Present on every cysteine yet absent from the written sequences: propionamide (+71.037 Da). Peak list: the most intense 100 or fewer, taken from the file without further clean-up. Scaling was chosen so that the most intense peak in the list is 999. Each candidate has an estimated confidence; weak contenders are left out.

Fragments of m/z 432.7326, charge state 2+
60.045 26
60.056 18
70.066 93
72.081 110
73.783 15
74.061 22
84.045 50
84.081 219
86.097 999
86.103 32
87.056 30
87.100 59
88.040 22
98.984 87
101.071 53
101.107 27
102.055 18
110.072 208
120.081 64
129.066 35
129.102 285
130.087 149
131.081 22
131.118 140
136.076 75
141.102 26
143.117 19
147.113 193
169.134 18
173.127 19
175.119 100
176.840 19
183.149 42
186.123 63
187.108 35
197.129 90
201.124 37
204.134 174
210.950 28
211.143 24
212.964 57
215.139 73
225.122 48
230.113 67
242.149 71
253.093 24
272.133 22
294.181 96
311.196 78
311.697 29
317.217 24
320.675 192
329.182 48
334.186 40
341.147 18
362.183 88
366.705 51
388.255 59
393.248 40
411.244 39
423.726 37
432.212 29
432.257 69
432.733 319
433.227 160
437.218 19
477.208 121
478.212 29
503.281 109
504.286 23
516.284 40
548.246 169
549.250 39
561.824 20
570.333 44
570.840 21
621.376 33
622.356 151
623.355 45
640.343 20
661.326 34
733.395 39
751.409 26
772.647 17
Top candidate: [-17.0265]-QIHDALGK, 0.99
Theoretical neutral mass: 863.4501 Da | Error: +0.6 ppm | Intensity explained: 62% | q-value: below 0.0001 | From protein: Unconventional myosin-VIIb (MYO7B, A0AAA9T0J5) | Location: 1040-1047 | Protein's organism: Bos taurus
Matched peaks:
a1 84.045
imm K-NH3 84.081
imm L/I 86.097
imm L/I 13C 87.100
imm D 88.040
imm Q 101.071
imm K 101.107
imm H 110.072
y1-H2O 129.102
y1-NH3 130.087
y1 147.113
y2-H2O 186.123
y2-NH3 187.108
a2 197.129
y2 204.134
b2 225.122
internal ALG 242.149
internal HD 253.093
y3 317.217
y6++ 320.675
a3 334.186
b3 362.183
y4 388.255
p-H2O++ 423.726
p++ 432.733
b4 477.208
b4 13C 478.212
y5 503.281
y5 13C 504.286
b5 548.246
b5 13C 549.250
y6 640.343
b6 661.326

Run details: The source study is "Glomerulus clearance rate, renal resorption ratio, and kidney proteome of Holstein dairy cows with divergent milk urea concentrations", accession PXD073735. The sample was prepared from Bos taurus. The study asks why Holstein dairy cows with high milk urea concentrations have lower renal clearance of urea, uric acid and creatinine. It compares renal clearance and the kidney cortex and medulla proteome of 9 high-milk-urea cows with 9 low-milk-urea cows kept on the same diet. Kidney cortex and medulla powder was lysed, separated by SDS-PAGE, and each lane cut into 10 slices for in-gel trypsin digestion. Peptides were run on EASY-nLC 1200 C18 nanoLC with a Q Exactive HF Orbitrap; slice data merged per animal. The sample: strain: German Holstein; material: kidney cortex and medulla; medium: total mixed ration, 15% crude protein. Digestion of the proteins employed trypsin. The experiment used Q Exactive HF as its mass spectrometer.